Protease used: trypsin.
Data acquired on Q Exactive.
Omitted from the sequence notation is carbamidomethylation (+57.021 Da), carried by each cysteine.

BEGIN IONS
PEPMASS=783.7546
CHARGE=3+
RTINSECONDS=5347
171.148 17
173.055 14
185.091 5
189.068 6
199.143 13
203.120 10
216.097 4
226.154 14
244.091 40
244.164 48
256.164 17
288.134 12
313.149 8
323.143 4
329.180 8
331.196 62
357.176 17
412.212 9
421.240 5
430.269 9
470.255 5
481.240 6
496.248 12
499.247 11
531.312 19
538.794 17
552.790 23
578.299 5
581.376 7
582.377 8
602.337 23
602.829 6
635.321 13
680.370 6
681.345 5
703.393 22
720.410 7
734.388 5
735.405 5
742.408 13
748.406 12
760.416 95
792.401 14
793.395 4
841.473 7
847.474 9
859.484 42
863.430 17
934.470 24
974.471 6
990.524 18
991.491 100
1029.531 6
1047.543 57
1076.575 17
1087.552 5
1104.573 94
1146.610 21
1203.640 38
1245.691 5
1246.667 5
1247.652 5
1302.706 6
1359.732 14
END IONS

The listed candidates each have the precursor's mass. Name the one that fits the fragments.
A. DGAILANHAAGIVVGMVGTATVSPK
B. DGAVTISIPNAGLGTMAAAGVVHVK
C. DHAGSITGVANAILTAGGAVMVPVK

(A)
The b and y ions that match come to 26 for A, 4 for B and 0 for C.

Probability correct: 99%
Annotated peaks:
171.148	internal VV-CO
173.055	b2
185.091	internal SP
189.068	internal GM
199.143	internal VV
216.097	a3
226.154	y2-H2O
244.091	b3
244.164	y2
256.164	internal VVG
288.134	internal VGM
323.143	internal ANH
329.180	a4
331.196	y3
357.176	b4
421.240	y9-H2O²⁺
430.269	y4
470.255	b5
496.248	b11²⁺
531.312	y5
552.790	b12²⁺
680.370	b15²⁺
703.393	y7
735.405	y16-NH3²⁺
742.408	y8-H2O
760.416	y8
792.401	b8
841.473	y9-H2O
859.484	y9
863.430	b9
934.470	b10
974.471	b11-NH3
990.524	y10
991.491	b11
1029.531	y11-H2O
1047.543	y11
1076.575	a12
1087.552	b12-NH3
1104.573	b12
1146.610	y12
1203.640	b13
1245.691	y13
1302.706	b14
1359.732	b15